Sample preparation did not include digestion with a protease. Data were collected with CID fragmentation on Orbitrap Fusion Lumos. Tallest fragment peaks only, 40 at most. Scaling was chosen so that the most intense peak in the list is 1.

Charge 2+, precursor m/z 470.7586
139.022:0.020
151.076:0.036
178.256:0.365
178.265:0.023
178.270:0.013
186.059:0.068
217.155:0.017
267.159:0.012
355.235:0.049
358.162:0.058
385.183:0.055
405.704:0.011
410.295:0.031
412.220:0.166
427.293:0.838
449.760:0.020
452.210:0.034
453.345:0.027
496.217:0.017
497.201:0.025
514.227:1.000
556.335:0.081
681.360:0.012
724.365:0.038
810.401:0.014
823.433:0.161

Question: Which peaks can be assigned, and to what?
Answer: 217.155: y2, 385.183: b4, 427.293: y4, 496.217: b5-H2O, 497.201: b5-NH3, 514.227: b5, 556.335: y5, 724.365: b7, 823.433: b8

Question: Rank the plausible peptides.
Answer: GQQAEPLVV - firm

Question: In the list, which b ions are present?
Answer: b4, b5, b7 and b8.

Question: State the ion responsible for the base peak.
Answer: That peak, m/z 514.227, is b5: the first 5 residues (GQQAE), charge 1+.